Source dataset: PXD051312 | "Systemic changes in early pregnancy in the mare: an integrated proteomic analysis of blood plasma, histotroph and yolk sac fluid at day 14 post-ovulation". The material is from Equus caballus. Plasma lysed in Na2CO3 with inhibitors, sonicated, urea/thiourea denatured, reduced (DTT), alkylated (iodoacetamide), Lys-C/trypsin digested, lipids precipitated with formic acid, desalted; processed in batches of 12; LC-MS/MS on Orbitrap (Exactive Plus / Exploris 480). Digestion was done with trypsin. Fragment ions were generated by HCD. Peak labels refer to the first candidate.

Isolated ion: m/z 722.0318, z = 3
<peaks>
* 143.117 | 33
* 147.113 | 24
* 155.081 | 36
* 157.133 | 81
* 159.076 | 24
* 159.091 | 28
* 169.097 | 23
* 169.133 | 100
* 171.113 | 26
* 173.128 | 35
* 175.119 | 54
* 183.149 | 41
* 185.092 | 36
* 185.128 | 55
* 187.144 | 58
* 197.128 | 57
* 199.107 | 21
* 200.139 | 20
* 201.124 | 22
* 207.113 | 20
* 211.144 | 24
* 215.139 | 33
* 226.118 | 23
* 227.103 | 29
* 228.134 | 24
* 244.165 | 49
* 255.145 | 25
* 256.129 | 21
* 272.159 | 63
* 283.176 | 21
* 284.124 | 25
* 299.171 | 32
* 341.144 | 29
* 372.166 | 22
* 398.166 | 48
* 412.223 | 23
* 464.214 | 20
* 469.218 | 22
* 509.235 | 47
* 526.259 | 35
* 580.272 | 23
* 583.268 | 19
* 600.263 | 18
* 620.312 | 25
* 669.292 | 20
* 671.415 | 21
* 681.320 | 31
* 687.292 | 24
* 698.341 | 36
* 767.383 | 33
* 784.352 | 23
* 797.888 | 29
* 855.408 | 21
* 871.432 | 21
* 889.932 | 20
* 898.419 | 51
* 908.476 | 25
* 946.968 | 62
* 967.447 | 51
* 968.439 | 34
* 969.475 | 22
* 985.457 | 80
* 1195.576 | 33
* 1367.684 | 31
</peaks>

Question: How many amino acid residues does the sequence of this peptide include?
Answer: A total of 21 residues.

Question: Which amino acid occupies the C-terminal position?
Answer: That is glycine (G).

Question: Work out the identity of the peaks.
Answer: 272.159 = y_3+ +PVG, 185.128 = b_2+ +AL, 299.171 = b_3+ +N, 620.312 = b_6+ +PSH, 767.383 = b_7+ +F, 898.419 = b_8+ +M, 985.457 = b_9+ +S, 1195.576 = b_11+ +PI, 1367.684 = b_13+ +TA, 889.932 = b_17++, 946.968 = b_18++ +N, 967.447 = b_9-H2O+, 968.439 = b_9-NH3+, 157.133 = a_2+, 283.176 = int. KGP, 284.124 = int. GPE, 341.144 = int. PEN, 372.166 = int. SHF, 398.166 = int. GPEN, 469.218 = int. PSHF, 600.263 = int. PSHFM, 687.292 = int. PSHFMS

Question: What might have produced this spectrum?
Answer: ALNPSHFMSPITAKGPENPVG, 0.99

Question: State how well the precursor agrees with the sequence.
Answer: Calculated m/z: 722.0334; error: -2.2 ppm.

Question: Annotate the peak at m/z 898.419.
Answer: You are looking at b_8+ at m/z 898.419, which corresponds to the first 8 residues (ALNPSHFM), charge 1+.

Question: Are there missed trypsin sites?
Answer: 1 (after K14).